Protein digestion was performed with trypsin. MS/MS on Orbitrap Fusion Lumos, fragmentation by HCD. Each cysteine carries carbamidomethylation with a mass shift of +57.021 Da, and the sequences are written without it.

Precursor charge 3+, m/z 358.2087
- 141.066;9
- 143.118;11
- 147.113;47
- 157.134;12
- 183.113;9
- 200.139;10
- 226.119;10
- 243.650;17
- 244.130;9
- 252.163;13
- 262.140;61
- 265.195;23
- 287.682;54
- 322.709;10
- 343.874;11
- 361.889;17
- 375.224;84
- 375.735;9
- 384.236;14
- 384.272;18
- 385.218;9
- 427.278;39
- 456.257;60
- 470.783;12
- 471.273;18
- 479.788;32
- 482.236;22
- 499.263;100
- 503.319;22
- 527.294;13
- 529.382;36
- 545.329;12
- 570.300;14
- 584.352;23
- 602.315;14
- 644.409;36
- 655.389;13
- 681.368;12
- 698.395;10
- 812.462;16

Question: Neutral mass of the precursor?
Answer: 1071.604 Da, from (m/z − 1.00728) × 3.

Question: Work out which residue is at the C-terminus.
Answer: Residue: lysine (K).

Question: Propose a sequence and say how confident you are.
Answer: [+43.0058]-ALRDAKLDK
Est. probability: 90%
Competing matches: none in contention

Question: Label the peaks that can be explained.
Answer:
147.113  y1
200.139  a2
243.650  y4-NH3^2
244.130  y2-H2O
252.163  y4^2
262.140  y2
287.682  y5^2
375.224  y3
384.236  b3
385.218  int(LRD)
456.257  int(LRDA)
470.783  y8-H2O^2
471.273  y8-NH3^2
479.788  y8^2
482.236  b4-NH3
499.263  b4
503.319  y4
570.300  b5
681.368  b6-NH3
698.395  b6

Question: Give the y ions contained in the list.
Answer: y1, y2, y3, y4, y5 and y8.